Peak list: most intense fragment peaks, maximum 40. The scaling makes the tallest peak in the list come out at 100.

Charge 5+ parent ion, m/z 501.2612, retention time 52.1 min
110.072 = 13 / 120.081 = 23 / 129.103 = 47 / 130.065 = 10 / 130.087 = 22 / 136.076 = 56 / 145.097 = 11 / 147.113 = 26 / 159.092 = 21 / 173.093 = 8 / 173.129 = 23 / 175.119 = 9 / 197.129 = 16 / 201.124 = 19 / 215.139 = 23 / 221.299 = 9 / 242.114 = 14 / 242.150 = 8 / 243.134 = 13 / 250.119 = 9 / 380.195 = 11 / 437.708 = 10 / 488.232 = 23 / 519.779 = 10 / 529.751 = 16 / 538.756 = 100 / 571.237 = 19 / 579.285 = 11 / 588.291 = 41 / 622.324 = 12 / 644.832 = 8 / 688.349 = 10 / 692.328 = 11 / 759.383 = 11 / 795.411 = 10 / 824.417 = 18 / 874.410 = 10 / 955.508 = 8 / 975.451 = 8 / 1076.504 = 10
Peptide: ELIQKDDITASLVTTDHSEMKK [0.99]
Calculated monoisotopic mass: 2501.2683 Da
Precursor mass error: +0.5 ppm
Intensity explained: 72%
From protein: Tyrosine-protein phosphatase non-receptor type 23 (PTPN23, Q9H3S7)
Protein positions: 579-600
Taxon: Homo sapiens
Precursor neutral mass: 2501.270 Da
Assigned peaks: y9^2 at 538.756, y1-H2O at 129.103, y10^2 at 588.291, y1 at 147.113, y8^2 at 488.232, internal SL-CO at 173.129, a2 at 215.139, y1-NH3 at 130.087, internal SL at 201.124, b7-H2O at 824.417, y9-H2O^2 at 529.751, b2 at 243.134, imm(H) at 110.072, y5 at 622.324, y6 at 759.383, y6^2 at 380.195, internal TA-CO at 145.097, y10-H2O^2 at 579.285, b9-H2O^2 at 519.779, y12^2 at 688.349, y7 at 874.410, y7^2 at 437.708, y9 at 1076.504, internal TA at 173.093, y8 at 975.451, internal IQ at 242.150, y11^2 at 644.832, b8 at 955.508

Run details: The sample was prepared from Homo sapiens. Experimental condition: material: bladder tissue; method: LC-MS/MS, Q Exactive HF. Proteolytic enzyme: trypsin. The fragmentation method was HCD.